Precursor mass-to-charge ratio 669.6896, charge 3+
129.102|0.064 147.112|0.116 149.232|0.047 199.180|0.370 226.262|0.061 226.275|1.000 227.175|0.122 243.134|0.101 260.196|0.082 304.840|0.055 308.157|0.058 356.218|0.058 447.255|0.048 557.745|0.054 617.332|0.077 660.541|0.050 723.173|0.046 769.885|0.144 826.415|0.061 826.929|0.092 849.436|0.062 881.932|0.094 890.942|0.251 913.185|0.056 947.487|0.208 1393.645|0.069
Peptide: ILELW[Trp->Kynurenin]DRLDAFNEQLK (prob. 0.85)
Formula: C91H143N23O28 | Calculated monoisotopic mass: 2006.0473 Da | Backbone bonds with an ion: 8 of 15 | Order not fixed by the main ion series: W5-D6, R7-D9, A10-Q14
Explained peaks: y1 (147.112), y2 (260.196), y7 (849.436), y10^2 (617.332), y12^2 (769.885), y13^2 (826.415), y14^2 (890.942), y15^2 (947.487), b2 (227.175), b3 (356.218), y1-H2O (129.102), y14-H2O^2 (881.932), a2 (199.180), int(LE) (243.134)

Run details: Species in the dataset: Synechocystis sp. PCC 6803 and Chlamydomonas reinhardtii. Sample details: extract: co-immunoprecipitation eluate, in-gel trypsin digest. The protease here was trypsin. Method used for fragmentation: HCD.